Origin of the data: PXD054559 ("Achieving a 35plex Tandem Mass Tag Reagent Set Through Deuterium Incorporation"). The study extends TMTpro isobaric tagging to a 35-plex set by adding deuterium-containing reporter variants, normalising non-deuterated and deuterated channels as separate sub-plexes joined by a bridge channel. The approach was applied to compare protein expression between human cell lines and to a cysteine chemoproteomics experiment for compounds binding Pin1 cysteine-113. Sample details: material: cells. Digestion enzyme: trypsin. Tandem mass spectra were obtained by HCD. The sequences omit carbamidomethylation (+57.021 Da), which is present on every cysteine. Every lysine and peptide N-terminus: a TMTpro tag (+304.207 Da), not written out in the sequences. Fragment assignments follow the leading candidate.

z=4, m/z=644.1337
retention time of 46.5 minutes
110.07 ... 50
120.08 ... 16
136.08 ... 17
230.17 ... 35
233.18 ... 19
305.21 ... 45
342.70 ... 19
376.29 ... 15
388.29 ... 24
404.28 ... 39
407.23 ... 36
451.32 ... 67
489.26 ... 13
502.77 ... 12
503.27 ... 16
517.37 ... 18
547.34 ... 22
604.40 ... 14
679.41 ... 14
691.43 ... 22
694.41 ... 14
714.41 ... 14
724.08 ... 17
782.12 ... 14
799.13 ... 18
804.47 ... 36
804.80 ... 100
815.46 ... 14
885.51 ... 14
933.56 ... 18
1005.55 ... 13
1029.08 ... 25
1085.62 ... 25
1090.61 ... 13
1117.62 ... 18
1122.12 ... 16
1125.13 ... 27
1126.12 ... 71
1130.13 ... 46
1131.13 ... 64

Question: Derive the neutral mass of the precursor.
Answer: The m/z less the proton mass (1.00728), all multiplied by 4, is 2572.506 Da.

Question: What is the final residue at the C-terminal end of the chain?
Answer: Lysine, i.e. K.

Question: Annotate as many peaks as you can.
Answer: 305.21 (cleaved tag), 376.29 (a1), 404.28 (b1), 451.32 (y1), 517.37 (b2), 604.40 (b3), 691.43 (b4), 694.41 (y3), 724.08 (y13(3+)), 885.51 (y9(2+)), 933.56 (b6), 1029.08 (y12(2+)), 1085.62 (y13(2+))

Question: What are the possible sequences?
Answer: VISSIEQKTERNEK
Posterior probability: 0.99

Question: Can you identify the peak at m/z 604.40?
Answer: The peak at m/z 604.40 is the ion b3, which here means the first 3 residues (VIS), charge 1+.

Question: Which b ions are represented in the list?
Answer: b1, b2, b3, b4 and b6.

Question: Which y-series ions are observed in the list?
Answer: y1, y3, y9, y12 and y13.

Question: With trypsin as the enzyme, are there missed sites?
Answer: The peptide has 2, after K8 and R11.